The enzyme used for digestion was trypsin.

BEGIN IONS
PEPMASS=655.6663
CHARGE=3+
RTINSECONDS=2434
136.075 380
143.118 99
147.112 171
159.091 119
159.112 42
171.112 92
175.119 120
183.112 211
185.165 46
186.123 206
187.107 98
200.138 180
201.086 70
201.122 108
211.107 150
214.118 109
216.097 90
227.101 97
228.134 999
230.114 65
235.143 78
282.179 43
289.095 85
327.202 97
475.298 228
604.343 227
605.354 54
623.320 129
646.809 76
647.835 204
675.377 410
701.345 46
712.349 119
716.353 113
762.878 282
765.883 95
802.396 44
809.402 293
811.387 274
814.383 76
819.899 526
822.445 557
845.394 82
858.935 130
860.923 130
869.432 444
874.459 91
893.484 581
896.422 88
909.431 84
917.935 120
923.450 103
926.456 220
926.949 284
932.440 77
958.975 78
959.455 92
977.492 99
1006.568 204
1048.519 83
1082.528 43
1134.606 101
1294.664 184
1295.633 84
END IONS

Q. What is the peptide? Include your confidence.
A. INVNTEC[Carbamidomethyl]QLAFAEATRK (99%)

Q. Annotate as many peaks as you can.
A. b2 = 228.134, y8 = 893.484, y7 = 822.445, y14^2 = 819.899, y15^2 = 869.432, y6 = 675.377, y13^2 = 762.878, y14-NH3^2 = 811.387, y4 = 475.298, y5 = 604.343, y16^2 = 926.456, int NV-CO = 186.123, y11^2 = 647.835, y9 = 1006.568, y11 = 1294.664, a2 = 200.138, y1 = 147.112, b2-NH3 = 211.107, y15-NH3^2 = 860.923, y16-NH3^2 = 917.935, y12^2 = 712.349, int NV = 214.118, b3 = 327.202, int NT = 216.097, int C[Carbamidomethyl]Q = 289.095, int AE = 201.086

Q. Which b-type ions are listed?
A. b2 and b3.

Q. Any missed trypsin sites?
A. Missed cleavage count: 1; located after R16.